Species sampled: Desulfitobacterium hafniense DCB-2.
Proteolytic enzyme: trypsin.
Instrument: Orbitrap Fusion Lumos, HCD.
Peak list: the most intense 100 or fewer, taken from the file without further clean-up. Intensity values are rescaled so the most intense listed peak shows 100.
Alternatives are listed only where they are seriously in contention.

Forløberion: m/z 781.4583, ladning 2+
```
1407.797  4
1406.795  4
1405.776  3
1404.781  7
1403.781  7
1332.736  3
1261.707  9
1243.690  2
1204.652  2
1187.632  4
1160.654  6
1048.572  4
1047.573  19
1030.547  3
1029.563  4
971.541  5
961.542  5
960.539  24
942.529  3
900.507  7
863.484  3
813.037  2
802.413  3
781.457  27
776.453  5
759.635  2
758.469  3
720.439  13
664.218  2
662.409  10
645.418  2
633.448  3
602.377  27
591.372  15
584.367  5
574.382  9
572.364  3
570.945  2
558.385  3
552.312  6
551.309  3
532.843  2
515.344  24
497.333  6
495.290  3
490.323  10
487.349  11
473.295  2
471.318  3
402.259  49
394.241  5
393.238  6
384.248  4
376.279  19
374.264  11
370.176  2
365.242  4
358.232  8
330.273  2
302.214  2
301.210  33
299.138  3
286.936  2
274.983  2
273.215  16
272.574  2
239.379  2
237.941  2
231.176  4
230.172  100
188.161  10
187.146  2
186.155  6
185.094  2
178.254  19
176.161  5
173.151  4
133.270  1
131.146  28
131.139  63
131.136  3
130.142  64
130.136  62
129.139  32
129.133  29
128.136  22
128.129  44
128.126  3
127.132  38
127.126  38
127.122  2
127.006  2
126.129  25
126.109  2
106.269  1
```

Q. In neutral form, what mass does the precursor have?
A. Result 1560.902 Da; calc: (m/z − 1.00728) × 2.

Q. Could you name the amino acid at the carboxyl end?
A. Lysine, K.

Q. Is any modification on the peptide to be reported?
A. Modified: yes (a TMT 6/10/11-plex tag on the N-terminus and a TMT 6/10/11-plex tag on K11).

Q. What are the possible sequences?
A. (+229.16)-ATISPSNATNK(+229.16)
Estimated confidence: 99%
Also possible: none found

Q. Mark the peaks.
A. 126.13 tag reporter; 127.12 tag reporter; 127.13 tag reporter; 127.13 tag reporter; 128.13 tag reporter; 128.13 tag reporter; 128.14 tag reporter; 129.13 tag reporter; 129.14 tag reporter; 130.14 tag reporter; 130.14 tag reporter; 131.14 tag reporter; 131.14 tag reporter; 131.15 tag reporter; 185.09 int SP; 230.17 tag ion; 231.18 tag ion isotope; 273.22 a1+; 299.14 int PSN; 301.21 b1+; 302.21 b1+ isotope; 370.18 int PSNA; 374.26 a2+; 376.28 y1+; 384.25 b2-H2O+; 402.26 b2+; 473.30 y2-NH3+; 487.35 a3+; 490.32 y2+; 497.33 b3-H2O+; 515.34 b3+; 574.38 a4+; 584.37 b4-H2O+; 591.37 y3+; 602.38 b4+; 662.41 y4+; 776.45 y5+; 781.46 prec++; 863.48 y6+; 900.51 b7+; 942.53 y7-H2O+; 960.54 y7+; 961.54 y7+ isotope; 971.54 b8+; 1029.56 y8-H2O+; 1030.55 y8-NH3+; 1047.57 y8+; 1048.57 y8+ isotope; 1160.65 y9+; 1243.69 y10-H2O+; 1261.71 y10+

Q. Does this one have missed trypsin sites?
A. Missed cleavages: none.

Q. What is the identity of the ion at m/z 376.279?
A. Identity of m/z 376.279: y1+ - the last residue (K), charge 1+.

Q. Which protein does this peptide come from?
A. Ig domain protein group 2 domain protein (Dhaf_0685, B8FVW3), residues 163 to 173.